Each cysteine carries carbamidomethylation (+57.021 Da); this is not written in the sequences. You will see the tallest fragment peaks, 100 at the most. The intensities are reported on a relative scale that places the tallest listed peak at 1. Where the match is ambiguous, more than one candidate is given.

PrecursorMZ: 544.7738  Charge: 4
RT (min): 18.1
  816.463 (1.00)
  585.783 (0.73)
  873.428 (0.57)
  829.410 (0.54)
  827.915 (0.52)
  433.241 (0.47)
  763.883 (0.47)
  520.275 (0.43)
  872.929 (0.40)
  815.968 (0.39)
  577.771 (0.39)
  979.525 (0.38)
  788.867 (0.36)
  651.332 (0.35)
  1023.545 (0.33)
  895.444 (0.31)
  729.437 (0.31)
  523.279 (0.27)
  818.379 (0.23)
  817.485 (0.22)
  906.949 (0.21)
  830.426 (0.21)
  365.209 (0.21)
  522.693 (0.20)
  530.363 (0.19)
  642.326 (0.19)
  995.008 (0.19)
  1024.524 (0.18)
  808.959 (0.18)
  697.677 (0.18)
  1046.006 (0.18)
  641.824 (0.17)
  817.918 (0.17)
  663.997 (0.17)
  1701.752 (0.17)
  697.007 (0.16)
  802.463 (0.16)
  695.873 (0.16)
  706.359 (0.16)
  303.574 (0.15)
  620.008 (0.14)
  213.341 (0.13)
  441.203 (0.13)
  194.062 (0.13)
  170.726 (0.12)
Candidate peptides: {"ATDKSFVEKVM(+15.99)QEQGTHPK": "fairly high"}
Chemical formula: C93H150N26O32S
Mass error: +1.4 ppm
Taxon: Homo sapiens
Measured neutral mass: 2175.066 Da
Interpreted peaks:
- z(3), 365.209
- c(4), 433.241
- c(5), 520.275
- z(5), 523.279
- z(10)++, 577.771
- z(11)++, 641.824
- z(11)++ 13C, 642.326
- z(6), 651.332
- z(18)+++, 697.007
- c(13)++, 763.883
- c(14)++, 827.915
- z(14)++, 829.410
- z(15)++, 872.929
- z(15)++ 13C, 873.428
- c(8), 895.444
- c(16)++, 906.949
- c(9), 1023.545

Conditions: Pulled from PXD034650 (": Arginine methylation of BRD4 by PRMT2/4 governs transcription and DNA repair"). The origin of the sample is Homo sapiens. The proteins were cleaved with trypsin. For these measurements the instrument was Orbitrap Fusion Lumos and fragmentation was done by ETD.